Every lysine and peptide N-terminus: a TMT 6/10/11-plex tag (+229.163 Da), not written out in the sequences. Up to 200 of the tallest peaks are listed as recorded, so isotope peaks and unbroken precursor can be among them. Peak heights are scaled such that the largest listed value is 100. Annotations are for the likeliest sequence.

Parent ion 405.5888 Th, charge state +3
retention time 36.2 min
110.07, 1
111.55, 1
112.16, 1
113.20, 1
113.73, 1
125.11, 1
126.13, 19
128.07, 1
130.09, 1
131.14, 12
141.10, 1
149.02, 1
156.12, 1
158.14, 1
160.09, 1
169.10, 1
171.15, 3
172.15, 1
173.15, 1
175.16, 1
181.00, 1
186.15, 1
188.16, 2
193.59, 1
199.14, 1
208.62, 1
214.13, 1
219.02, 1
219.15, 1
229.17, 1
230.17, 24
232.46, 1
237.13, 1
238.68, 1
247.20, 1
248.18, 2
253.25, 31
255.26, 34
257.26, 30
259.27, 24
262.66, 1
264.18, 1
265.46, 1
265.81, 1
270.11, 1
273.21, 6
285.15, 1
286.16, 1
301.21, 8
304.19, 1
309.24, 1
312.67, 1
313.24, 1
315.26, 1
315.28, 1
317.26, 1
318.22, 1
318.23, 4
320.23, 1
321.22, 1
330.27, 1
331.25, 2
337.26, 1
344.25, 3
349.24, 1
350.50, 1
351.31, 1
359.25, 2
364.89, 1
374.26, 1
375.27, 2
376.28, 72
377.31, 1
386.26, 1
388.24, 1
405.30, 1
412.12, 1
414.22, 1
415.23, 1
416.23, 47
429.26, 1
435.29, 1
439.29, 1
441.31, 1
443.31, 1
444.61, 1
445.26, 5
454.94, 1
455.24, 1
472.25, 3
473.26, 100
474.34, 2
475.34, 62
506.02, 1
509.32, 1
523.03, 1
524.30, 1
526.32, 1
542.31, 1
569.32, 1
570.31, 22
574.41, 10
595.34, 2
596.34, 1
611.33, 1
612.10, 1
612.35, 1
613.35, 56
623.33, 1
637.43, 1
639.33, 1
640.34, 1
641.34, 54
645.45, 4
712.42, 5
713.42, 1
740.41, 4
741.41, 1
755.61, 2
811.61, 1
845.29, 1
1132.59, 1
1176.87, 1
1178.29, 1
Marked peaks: 473.26 b3+, 376.28 y1+, 475.34 y2+, 613.35 a5+, 641.34 b5+, 416.23 b2+, 230.17 tag ion, 570.31 b4+, 126.13 reporter ion, 131.14 reporter ion, 574.41 y3+, 301.21 b1+, 273.21 a1+, 445.26 a3+, 712.42 a6+, 645.45 y4+, 740.41 b6+, 171.15 internal VV-CO, 359.25 y1-NH3+, 623.33 b5-H2O+, 542.31 a4+, 455.24 b3-H2O+, 141.10 internal PA-CO, 270.11 internal DGP, 388.24 a2+, 169.10 internal PA, 199.14 internal VV, 741.41 b6+ isotope, 713.42 a6+ isotope, 172.15 internal VV-CO isotope
Proposed sequence: ADGPAVVK
Certainty: 0.99
PTMs: only the fixed ones
Elemental formula: C49[13C]8H97N11[15N]2O15
Monoisotopic mass: 1213.7436 Da
Precursor error: +0.8 ppm
Share of listed intensity explained: 75%
Bond coverage: 7 of 7
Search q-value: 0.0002
Source protein: Bet v I/Major latex protein domain-containing protein (KIW84_044613, A0A9D5AQL9)
Location: 141-148
Measured neutral mass: 1213.745 Da

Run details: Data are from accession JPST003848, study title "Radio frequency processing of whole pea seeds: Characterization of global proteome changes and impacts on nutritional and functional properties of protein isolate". The biological source of the sample is Lathyrus oleraceus subsp. oleraceus. Sample details: material: seed protein isolate. Cleaved with trypsin. MS instrument: Q Exactive.